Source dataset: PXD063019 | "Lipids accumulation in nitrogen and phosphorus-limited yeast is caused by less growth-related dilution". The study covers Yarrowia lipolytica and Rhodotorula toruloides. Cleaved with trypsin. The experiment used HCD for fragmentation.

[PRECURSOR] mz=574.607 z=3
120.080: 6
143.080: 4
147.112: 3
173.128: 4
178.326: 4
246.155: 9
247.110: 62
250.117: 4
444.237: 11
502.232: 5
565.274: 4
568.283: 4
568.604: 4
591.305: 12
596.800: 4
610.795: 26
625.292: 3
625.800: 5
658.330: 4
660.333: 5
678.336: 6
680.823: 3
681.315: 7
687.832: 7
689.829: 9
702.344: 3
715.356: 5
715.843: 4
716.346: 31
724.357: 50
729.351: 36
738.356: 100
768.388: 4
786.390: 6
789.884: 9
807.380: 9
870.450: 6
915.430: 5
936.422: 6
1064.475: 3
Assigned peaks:
m/z 120.080: immonium F
m/z 247.110: y2
m/z 444.237: b4
m/z 502.232: y5
m/z 568.604: prec-18^3+
m/z 591.305: b5
m/z 610.795: b10^2+
m/z 658.330: y6
m/z 660.333: b6-18
m/z 678.336: b6
m/z 687.832: b12^2+
m/z 729.351: b13-18^2+
m/z 738.356: b13^2+
m/z 786.390: y7
m/z 807.380: b7
m/z 915.430: y8
m/z 936.422: b8
m/z 1064.475: b9
Call: RGMVFSEEQRPGTPM
Assignment confidence: near certain
Competing matches: none
PTMs: none
Molecular formula: C72H116N22O23S2
Calculated monoisotopic mass: 1720.8025 Da
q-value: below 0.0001
Cleavage: one end was not made by the enzyme
Stretches of unproven order: R1-V4, P11-G12, P14-M15